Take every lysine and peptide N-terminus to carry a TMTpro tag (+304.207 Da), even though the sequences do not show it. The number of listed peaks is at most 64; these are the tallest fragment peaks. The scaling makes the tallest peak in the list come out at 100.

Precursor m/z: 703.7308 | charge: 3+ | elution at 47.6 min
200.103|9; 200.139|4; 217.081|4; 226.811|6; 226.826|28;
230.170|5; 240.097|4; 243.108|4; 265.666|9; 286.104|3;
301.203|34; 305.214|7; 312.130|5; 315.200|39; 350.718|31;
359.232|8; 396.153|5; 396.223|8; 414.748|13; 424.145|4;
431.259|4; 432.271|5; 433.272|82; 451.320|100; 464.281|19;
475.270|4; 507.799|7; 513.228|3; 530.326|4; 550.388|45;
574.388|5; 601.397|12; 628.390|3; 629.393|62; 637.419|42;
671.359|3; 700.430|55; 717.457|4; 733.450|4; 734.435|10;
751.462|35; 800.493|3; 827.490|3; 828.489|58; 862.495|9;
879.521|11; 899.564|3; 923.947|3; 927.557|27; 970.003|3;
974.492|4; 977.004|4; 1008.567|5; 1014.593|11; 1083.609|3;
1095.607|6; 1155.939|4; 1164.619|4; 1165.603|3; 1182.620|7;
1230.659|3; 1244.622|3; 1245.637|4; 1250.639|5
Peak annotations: 200.103 AQ internal, 217.081 SE internal, 243.108 QN internal, 305.214 intact tag, 396.223 PVAQ internal, 431.259 y5-H2O²⁺, 433.272 b1, 451.320 y1, 530.326 b2, 550.388 y2, 601.397 a3, 629.393 b3, 637.419 y3, 700.430 b4, 733.450 y4-H2O, 734.435 y4-NH3, 751.462 y4, 800.493 a5, 828.489 b5, 862.495 y5-NH3, 879.521 y5, 899.564 a6, 927.557 b6, 1008.567 y6, 1014.593 b7, 1083.609 b8-H2O, 1164.619 y8-H2O, 1165.603 y8-NH3, 1182.620 y8, 1230.659 b9
Ranking:
  QPVAQVSSEQNSVK: 99%
Chemical formula: C78[13C]14H155N21[15N]4O30; Mass error: -0.8 ppm; Cleavages seen: 13 of 13; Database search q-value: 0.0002; Source protein: Uncharacterized protein (Bd2436, Q6MKF8); Position in protein: 429-442; Stretches of unproven order: none

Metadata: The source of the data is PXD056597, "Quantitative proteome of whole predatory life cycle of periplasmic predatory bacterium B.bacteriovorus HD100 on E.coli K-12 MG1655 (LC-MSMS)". Sample from Bdellovibrio bacteriovorus HD100. The sample: strain: HD100 and K-12 MG1655; material: cell pellet; genotype: wild type; medium: Ca/HEPES buffer. Proteins were cut into peptides with trypsin. Instrument: Orbitrap Fusion Lumos.